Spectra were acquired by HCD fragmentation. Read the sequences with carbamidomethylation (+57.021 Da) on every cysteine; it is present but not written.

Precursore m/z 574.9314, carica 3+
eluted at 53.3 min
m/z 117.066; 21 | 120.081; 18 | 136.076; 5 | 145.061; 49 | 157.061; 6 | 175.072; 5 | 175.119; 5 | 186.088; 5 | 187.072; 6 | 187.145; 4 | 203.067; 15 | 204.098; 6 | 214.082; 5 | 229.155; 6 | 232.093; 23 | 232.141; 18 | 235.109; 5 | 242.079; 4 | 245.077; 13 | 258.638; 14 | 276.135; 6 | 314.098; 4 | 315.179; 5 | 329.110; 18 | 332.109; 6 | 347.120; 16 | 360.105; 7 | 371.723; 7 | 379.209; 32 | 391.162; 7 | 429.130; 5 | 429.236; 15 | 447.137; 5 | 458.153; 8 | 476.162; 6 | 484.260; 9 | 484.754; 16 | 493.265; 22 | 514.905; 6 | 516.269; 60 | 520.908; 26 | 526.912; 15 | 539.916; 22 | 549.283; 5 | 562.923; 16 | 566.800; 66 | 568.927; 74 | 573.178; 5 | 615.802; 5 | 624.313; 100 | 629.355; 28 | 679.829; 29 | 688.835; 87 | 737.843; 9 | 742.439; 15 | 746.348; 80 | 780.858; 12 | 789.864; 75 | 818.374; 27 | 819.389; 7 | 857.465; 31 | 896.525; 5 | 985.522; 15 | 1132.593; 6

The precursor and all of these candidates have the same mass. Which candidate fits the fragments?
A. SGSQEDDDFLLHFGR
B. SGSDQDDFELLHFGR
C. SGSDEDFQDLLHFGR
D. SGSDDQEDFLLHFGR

SGSDEDFQDLLHFGR, option C.

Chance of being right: 99%
Fragment matches: y1 (175.119), y2 (232.141), y3 (379.209), y4 (516.269), y4²⁺ (258.638), y5 (629.355), y5²⁺ (315.179), y6 (742.439), y6²⁺ (371.723), y7 (857.465), y7²⁺ (429.236), y8 (985.522), y8²⁺ (493.265), y9 (1132.593), y9²⁺ (566.800), y10²⁺ (624.313), y11²⁺ (688.835), y12²⁺ (746.348), y13²⁺ (789.864), y13³⁺ (526.912), y14²⁺ (818.374), b2 (145.061), b3 (232.093), b4 (347.120), b5 (476.162), y8-H2O²⁺ (484.260), y8-NH3²⁺ (484.754), y10-NH3²⁺ (615.802), y11-H2O²⁺ (679.829), y13-H2O²⁺ (780.858), b3-H2O (214.082), b4-H2O (329.110), b5-H2O (458.153), b6-H2O (573.178), a2 (117.066), a3 (204.098), precursor-H2O³⁺ (568.927), internal SD-CO (175.072), internal SD (203.067), internal DE (245.077), internal FQ (276.135), internal SDE-H2O (314.098), internal SDE (332.109), internal DED (360.105), internal DFQ (391.162), internal SDED (447.137), immonium F (120.081)